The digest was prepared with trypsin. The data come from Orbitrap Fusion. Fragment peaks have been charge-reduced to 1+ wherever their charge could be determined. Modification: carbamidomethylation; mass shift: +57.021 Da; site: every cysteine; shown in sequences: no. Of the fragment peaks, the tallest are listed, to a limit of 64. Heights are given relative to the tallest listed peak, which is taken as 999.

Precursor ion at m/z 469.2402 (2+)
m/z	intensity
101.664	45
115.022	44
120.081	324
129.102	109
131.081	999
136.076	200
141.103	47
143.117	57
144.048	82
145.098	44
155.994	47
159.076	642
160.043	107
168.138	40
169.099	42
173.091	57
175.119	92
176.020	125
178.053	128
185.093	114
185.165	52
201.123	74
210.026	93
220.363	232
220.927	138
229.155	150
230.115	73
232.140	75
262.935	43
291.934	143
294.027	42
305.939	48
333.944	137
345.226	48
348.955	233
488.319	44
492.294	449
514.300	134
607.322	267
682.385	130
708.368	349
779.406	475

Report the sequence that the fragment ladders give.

The 2+ precursor at m/z 469.2402 corresponds to a neutral mass of 936.466 Da.

y ladder, read from the C-terminal end, beginning with water plus a proton (19.018):
y1 175.119: +156.101 = R
y2 232.140: +57.021 = G
y3 345.226: +113.086 = L/I
y4 492.294: +147.068 = F
y5 607.322: +115.028 = D
y6 708.368: +101.046 = T
y7 779.406: +71.038 = A
Step from the final y ion to the whole peptide (MH+): 158.07 = tentatively A + S, or G + T, order unknown

b fragments, read from the N-terminus, starting with one proton (1.007):
b2 159.076: +158.069 = tentatively A + S, or G + T, order unknown
b3 230.115: +71.039 = A

Sequence with mass gaps: [158.069 Da]ATDFLGR. I and L are not distinguished.

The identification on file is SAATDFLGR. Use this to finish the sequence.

158.069: SA, 158.069 by calculation
Its calculated mass is 936.466 Da, and the precursor gives 936.466.

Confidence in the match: 99%
Ion assignments: imm(F) 120.081; a2 131.081; internal-AT-CO 145.098; b2 159.076; internal-AT 173.091; y1 175.119; b3 230.115; y2 232.140; y3 345.226; y4 492.294; y5 607.322; y6 708.368; y7 779.406